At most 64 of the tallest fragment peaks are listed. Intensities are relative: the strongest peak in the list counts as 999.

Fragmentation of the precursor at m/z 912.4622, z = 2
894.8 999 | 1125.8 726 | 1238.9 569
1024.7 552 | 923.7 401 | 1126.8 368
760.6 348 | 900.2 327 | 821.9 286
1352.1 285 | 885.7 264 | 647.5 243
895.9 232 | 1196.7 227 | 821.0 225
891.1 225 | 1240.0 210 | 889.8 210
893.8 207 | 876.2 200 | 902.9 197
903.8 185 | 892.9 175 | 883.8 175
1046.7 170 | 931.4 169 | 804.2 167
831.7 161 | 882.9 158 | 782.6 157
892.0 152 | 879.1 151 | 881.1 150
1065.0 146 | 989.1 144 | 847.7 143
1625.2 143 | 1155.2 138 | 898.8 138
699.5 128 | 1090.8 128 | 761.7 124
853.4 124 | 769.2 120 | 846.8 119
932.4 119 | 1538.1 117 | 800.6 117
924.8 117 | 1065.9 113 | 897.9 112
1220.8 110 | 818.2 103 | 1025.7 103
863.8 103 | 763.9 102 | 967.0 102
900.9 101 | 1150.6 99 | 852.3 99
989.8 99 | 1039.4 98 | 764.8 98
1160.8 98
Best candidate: AQSWLLTTYLDEDLR - confident
Mods: none | Chemical formula: C82H126N20O27 | Explained intensity: 38% | Measured neutral mass: 1822.910 Da
What each peak is:
1125.8	y9
1238.9	y10
1024.7	y8
923.7	y7
1126.8	y9 M+1
760.6	y6
1352.1	y11
647.5	y5
1240.0	y10 M+1
1046.7	b9-H2O
782.6	b7-H2O
699.5	b6
761.7	y6 M+1
1538.1	y12
800.6	b7
924.8	y7 M+1
1220.8	y10-H2O
1025.7	y8 M+1
1160.8	b10-NH3

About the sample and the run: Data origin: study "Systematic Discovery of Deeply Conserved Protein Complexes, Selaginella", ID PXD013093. Organism: Selaginella moellendorffii. Sample details: run type: fraction series; material: green tissue; extract: native protein extract, size exclusion chromatography; fraction: SEC fraction 05. The peptides come from proteins digested with trypsin. MS instrument: Orbitrap Fusion Lumos. Fragment m/z values are accurate only to about 0.5.